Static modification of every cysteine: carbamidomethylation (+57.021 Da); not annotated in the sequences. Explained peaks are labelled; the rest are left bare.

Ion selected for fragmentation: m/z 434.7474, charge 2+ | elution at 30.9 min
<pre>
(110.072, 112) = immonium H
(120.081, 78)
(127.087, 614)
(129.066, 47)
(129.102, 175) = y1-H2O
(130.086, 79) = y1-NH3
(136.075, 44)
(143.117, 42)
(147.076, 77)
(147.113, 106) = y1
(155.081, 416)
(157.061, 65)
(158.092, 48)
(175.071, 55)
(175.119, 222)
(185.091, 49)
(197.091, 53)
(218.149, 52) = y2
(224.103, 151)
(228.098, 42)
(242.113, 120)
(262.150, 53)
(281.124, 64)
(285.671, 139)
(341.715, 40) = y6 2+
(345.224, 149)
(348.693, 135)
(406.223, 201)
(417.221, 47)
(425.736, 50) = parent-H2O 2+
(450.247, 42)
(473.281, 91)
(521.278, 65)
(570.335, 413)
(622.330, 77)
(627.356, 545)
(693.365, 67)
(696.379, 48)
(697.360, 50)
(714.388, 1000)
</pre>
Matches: {"DAHTIIAK": 0.90}
PTMs: none
Monoisotopic mass: 867.4814 Da
Backbone bonds with an ion: 3 of 7
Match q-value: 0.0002
From protein: Choline transporter-like protein 3 (Slc44a3, Q921V7)
Residues: 516-523
Protein's organism: Mus musculus
Order not shown by the fragments: D1-A2, H3-I6
Probable second peptide in the scan: GPSGPQGIR (2+, m/z 434.74): b2 at 155.081, y1 at 175.119, b3 at 242.113, y3 at 345.224, y4 at 473.281, y5 at 570.335, y6 at 627.356, y7 at 714.388

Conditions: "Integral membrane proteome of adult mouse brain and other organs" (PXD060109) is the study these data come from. Sample origin: Mus musculus. Sample conditions: genotype: wild type; material: lung; extract: integral membrane fraction (carbonate-extracted); time: adult. Proteolytic enzyme: trypsin.